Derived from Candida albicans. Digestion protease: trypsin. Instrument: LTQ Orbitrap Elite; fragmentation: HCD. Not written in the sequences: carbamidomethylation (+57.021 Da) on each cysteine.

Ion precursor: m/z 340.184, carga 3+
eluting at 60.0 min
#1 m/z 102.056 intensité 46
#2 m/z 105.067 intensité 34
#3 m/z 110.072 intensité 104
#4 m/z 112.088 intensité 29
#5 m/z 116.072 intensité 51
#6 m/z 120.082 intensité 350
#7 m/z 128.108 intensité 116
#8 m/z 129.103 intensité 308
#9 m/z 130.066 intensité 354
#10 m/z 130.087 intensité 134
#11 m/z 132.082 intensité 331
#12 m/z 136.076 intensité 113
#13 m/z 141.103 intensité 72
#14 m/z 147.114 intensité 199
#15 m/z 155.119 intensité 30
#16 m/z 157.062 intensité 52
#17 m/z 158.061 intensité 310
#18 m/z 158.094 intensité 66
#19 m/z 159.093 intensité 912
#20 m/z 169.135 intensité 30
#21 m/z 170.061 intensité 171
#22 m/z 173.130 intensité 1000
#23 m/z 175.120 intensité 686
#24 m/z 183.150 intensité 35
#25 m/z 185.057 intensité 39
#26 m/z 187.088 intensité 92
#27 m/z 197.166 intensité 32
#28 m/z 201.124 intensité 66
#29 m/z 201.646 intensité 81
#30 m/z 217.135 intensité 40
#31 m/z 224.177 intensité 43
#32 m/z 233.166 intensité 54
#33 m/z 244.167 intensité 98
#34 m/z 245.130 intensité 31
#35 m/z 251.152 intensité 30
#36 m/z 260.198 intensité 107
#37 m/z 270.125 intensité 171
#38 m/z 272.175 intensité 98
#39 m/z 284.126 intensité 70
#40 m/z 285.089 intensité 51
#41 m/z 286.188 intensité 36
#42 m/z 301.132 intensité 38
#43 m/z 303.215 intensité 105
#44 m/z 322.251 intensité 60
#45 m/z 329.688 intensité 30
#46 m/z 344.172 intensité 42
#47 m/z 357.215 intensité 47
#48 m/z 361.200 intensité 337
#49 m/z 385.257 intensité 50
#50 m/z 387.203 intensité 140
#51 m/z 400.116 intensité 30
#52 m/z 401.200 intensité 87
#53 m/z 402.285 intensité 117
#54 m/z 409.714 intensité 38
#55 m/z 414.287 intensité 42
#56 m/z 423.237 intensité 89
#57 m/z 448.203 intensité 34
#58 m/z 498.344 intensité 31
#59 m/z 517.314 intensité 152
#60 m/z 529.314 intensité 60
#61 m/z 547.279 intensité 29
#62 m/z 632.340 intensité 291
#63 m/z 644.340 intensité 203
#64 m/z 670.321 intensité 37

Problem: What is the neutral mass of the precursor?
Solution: Computed: 1017.530 Da. Method: (m/z − 1.00728) × 3.

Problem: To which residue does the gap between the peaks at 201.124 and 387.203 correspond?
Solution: Spacing 186.079 -> tryptophan (W), residue mass 186.079.

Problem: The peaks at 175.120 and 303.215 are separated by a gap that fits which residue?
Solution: Subtraction gives 128.095, which matches the residue mass of lysine (K) (128.095).

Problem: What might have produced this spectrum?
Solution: SIWDDVKR (near certain)

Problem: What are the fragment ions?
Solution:
173.130	a2
159.093	imm(W)
175.120	y1
632.340	y5
517.314	y4
387.203	b3
402.285	y3
303.215	y2
401.200	y6-17(2+)
201.646	y3(2+)
158.094	y1-17
201.124	b2
385.257	y3-17
409.714	y6(2+)
286.188	y2-17
112.088	imm(R-17)

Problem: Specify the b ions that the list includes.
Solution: b2 and b3.